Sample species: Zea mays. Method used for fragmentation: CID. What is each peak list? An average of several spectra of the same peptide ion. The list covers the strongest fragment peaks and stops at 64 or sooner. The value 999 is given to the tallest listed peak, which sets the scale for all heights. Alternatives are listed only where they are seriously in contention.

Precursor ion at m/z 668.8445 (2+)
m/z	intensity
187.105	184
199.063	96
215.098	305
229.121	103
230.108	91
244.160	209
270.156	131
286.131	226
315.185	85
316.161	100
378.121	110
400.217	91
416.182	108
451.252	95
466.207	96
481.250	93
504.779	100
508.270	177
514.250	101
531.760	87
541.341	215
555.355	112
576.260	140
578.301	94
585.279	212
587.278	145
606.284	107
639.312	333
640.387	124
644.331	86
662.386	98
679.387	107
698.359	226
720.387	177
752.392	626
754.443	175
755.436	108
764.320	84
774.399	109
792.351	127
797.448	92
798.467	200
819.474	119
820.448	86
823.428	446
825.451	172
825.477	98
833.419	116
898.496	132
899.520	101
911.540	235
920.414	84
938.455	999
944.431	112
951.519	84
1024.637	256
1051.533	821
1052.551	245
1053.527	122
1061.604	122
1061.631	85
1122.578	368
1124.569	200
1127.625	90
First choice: DVALDALMDFVK
Match probability: 0.99
Mods: none
Chemical formula: C60H97N13O19S
Cleavages seen: 8 of 11
Identified fragments: 508.270 -> y4; 639.312 -> y5; 752.392 -> y6; 823.428 -> y7; 938.455 -> y8; 1051.533 -> y9; 1122.578 -> y10; 215.098 -> b2; 286.131 -> b3; 514.250 -> b5; 585.279 -> b6; 698.359 -> b7; 944.431 -> b9; 187.105 -> a2; 316.161 -> int ALM; 1052.551 -> y9 M+1